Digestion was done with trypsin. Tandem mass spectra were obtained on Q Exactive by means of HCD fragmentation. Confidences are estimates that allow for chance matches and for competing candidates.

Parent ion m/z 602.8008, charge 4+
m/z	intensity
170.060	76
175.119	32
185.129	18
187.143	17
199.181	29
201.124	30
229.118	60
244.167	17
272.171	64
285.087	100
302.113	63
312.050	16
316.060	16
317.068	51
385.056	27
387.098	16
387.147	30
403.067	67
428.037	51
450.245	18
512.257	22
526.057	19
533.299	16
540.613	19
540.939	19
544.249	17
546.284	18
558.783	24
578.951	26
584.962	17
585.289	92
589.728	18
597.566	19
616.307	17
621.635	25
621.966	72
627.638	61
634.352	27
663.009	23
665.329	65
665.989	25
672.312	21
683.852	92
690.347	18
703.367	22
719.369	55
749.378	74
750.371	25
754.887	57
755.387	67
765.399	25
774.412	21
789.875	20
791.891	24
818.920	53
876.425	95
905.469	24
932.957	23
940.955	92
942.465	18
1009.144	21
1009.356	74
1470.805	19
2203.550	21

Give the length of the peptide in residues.
20 residues in total.

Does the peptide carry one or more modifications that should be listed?
No reportable modification.

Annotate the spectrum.
mz,ion
175.12,y1
512.26,y4
558.78,y9^2+
683.85,y11^2+
719.37,y12^2+
754.89,y13^2+
818.92,y14^2+
546.28,y14^3+
876.43,y15^2+
940.96,y16^2+
627.64,y16^3+
665.33,y17^3+
302.11,b2
755.39,y13^2+ 13C

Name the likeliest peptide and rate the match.
WDLIEDQAAHLTAFREHAER [99%]

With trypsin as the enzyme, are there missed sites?
The count is 1, after R15.

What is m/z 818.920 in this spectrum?
It is y14^2+ at m/z 818.920: the last 14 residues (QAAHLTAFREHAER), charge 2+.

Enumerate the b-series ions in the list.
b2.

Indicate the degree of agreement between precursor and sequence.
Against the calculated m/z of 602.7990, the error is +3.0 ppm.